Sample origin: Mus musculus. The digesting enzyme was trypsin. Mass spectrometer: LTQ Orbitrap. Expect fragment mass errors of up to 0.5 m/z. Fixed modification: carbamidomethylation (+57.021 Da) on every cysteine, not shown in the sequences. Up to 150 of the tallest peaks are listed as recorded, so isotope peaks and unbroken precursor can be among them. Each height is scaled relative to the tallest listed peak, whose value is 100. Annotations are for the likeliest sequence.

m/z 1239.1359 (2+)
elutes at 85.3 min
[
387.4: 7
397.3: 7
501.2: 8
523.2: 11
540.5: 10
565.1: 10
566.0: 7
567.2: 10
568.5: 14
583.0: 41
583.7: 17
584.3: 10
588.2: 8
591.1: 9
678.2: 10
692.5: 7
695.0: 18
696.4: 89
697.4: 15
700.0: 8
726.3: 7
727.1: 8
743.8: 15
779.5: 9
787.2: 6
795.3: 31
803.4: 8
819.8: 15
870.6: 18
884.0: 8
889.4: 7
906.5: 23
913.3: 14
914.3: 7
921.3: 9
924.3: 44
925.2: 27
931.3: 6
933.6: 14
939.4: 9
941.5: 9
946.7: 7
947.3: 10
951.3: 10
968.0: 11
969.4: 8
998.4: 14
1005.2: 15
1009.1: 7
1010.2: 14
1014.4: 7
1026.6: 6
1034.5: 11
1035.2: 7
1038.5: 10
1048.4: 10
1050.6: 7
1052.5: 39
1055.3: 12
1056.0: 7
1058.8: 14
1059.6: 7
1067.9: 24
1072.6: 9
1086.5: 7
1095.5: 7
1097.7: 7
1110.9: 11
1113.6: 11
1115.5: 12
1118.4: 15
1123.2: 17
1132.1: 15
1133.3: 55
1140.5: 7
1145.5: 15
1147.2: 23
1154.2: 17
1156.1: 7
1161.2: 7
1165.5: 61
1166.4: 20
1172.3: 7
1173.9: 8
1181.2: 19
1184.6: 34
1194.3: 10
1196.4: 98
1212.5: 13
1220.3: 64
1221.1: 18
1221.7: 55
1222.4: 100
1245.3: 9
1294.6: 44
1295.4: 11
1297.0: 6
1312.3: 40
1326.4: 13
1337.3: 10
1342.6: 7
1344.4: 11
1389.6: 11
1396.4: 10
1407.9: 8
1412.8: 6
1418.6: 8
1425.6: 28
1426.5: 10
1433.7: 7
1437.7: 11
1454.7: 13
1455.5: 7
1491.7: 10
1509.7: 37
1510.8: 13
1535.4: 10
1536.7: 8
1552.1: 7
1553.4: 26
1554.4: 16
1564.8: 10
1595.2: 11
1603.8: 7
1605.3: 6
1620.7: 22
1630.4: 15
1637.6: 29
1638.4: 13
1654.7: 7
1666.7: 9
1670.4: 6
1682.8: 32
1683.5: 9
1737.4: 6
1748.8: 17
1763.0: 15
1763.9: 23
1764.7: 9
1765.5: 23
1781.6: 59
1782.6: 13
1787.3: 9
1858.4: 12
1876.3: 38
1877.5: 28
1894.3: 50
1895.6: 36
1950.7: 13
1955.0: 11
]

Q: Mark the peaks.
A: y5-H2O 565.1, b5-NH3 567.2, y5 583.0, b5 584.3, y6-H2O 678.2, y6 696.4, y6+i 697.4, y7 795.3, y8 924.3, y8+i 925.2, y16^2 947.3, b8-NH3 951.3, b9-NH3 1038.5, y9 1052.5, b9 1055.3, y18^2 1067.9, y19^2 1132.1, y10 1165.5, y10+i 1166.4, y11 1294.6, b11 1312.3, b12 1425.6, b12+i 1426.5, y13 1509.7, y13+i 1510.8, b13-NH3 1536.7, y14 1637.6, a14 1654.7, b14 1682.8, y15 1765.5, b15 1781.6, b15+i 1782.6

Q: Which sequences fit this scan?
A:
1) TLQQLQQQSQELQEVLGETDR(+6.02) - confident

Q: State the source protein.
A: V-type proton ATPase subunit a (Tcirg1, Q91W06), residues 257 to 277.

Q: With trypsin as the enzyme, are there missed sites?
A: It has none.